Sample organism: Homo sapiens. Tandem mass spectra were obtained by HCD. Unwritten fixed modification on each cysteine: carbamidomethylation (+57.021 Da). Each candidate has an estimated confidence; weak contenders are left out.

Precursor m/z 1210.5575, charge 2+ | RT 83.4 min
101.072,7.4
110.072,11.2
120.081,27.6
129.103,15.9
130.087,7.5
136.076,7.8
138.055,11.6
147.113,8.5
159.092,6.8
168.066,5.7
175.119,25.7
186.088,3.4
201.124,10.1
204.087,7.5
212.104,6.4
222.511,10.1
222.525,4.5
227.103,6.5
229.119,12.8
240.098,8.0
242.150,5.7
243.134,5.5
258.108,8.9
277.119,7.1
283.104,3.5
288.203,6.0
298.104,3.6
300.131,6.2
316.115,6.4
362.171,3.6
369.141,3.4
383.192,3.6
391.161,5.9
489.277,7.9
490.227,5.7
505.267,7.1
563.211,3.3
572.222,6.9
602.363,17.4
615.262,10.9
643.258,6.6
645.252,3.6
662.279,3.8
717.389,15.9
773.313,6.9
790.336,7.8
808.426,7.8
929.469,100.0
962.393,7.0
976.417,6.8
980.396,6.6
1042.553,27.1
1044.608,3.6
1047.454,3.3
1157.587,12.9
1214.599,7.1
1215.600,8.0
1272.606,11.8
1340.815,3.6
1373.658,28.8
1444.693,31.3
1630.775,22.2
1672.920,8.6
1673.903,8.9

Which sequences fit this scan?
VDFENGQWATDDIPDDLNSIR (high)

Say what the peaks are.
* 101.07 = imm Q
* 120.08 = imm F
* 159.09 = imm W
* 175.12 = y1+
* 186.09 = int. GQ
* 201.12 = int. SI
* 229.12 = int. DI
* 277.12 = int. FE
* 288.20 = y2+
* 300.13 = int. NGQ
* 362.17 = b3+
* 391.16 = int. FEN
* 489.28 = y4+
* 602.36 = y5+
* 645.25 = b6-NH3+
* 662.28 = b6+
* 717.39 = y6+
* 773.31 = b7-NH3+
* 790.34 = b7+
* 929.47 = y8+
* 976.42 = b8+
* 1042.55 = y9+
* 1047.45 = b9+
* 1157.59 = y10+
* 1272.61 = y11+
* 1373.66 = y12+
* 1444.69 = y13+
* 1630.78 = y14+

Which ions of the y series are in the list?
y1, y2, y4, y5, y6, y8, y9, y10, y11, y12, y13 and y14.

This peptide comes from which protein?
Double-stranded RNA-specific adenosine deaminase (ADAR, P55265), residues 447 to 467.